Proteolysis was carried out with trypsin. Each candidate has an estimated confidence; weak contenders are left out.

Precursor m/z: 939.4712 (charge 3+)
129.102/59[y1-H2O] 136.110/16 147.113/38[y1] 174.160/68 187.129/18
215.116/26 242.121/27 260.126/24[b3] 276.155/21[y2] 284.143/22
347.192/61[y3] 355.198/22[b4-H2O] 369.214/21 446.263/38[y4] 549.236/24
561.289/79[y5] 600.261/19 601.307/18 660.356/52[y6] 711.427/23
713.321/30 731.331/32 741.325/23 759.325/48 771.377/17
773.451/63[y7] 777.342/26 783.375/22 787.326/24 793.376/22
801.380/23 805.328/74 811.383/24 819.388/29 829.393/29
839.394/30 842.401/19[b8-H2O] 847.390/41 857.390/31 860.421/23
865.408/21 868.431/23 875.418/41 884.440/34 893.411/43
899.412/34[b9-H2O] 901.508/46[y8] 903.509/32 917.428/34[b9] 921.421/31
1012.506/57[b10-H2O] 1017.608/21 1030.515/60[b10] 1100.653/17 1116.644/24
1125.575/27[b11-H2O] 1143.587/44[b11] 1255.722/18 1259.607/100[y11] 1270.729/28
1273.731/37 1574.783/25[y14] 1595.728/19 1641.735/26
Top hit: SATIEEQTGLIVDSLDDQQLVDVAEK
Estimated confidence: secure
Not ruled out: none in contention
Elemental formula: C119H198N30O48 | Calculated mass: 2815.3975 Da | Precursor error: -2.0 ppm | Bond coverage: 14 of 25 | Precursor neutral mass: 2815.392 Da | Residues whose order the peaks leave open: S1-T3, I4-G9, D13-L15, D16-Q18